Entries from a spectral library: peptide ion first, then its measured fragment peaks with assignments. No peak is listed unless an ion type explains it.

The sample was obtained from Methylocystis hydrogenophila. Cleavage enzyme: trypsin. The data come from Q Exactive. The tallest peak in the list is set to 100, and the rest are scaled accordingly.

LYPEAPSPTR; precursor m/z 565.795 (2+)
84.045 6 E-18 immonium
86.097 95 L/I immonium
102.055 6 E immonium
136.076 52 Y immonium
169.097 5 internal AP
171.113 6 internal PT-28
173.092 5 internal EA-28
175.119 24 y1
199.108 27 internal PT
201.087 5 internal EA
227.103 56 internal PE
249.160 58 a2
277.155 9 b2
279.156 6 y5(2+)
298.140 36 internal PEA
418.716 5 y8-18(2+)
427.722 100 y8(2+)
557.305 68 y5
628.342 64 y6
757.383 24 y7
854.436 75 y8
Reliability: almost certain

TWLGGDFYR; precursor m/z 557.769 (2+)
86.097 46 L/I immonium
120.081 21 F immonium
136.076 4 Y immonium
143.118 6 internal LG-28
158.093 2 y1-17
159.092 8 W immonium
171.113 3 internal LG
175.119 13 y1
260.139 85 a2
270.124 3 b2-18
288.134 65 b2
321.156 3 y2-17
401.218 2 b3
485.251 15 y3
657.299 8 y5
697.296 2 y6-17
714.320 67 y6
810.382 3 y7-17
827.404 100 y7
Reliability: almost certain

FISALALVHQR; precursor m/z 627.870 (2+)
110.071 13 H immonium
120.081 71 F immonium
157.134 6 internal AL-28
159.077 5 internal SA
175.119 27 y1
185.129 5 internal AL
185.165 10 internal LV-28
201.124 5 internal IS
213.160 5 internal LV
233.165 93 a2
254.150 5 internal ISA-18
261.160 32 b2
272.160 11 internal ISA
303.177 10 y2
330.181 9 b3-18
343.198 7 internal SALA
348.192 11 b3
401.219 12 b4-18
418.760 8 y7(2+)
419.226 10 b4
440.237 21 y3
454.279 5 y8(2+)
497.794 22 y9(2+)
539.306 23 y4
554.338 4 y10(2+)
652.389 31 y5
723.427 60 y6
836.510 29 y7
907.544 16 y8
977.554 5 y9-17
994.579 100 y9
Reliability: almost certain

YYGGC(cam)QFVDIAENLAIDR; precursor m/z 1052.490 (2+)
175.119 24 y1
218.060 4 internal GC(cam)
275.081 12 internal GGC(cam)
289.096 10 internal C(cam)Q
290.145 18 y2
299.139 30 a2
327.134 11 b2
346.120 4 internal GC(cam)Q
384.155 6 b3
403.141 10 internal GGC(cam)Q
403.229 15 y3
436.165 4 internal C(cam)QF
438.144 6 internal YGGC(cam)
441.178 6 b4
474.267 24 y4
573.211 5 a5
587.351 9 y5
601.206 5 b5
701.274 3 a6
701.392 21 y6
712.241 4 b6-17
729.264 7 b6
830.437 27 y7
848.337 6 a7
876.329 10 b7
901.473 68 y8
947.407 4 a8
975.402 7 b8
1014.557 40 y9
1090.422 7 b9
1129.584 100 y10
1228.653 67 y11
1375.722 58 y12
1503.782 21 y13
1663.814 5 y14
1720.822 5 y15
1777.854 18 y16
Reliability: almost certain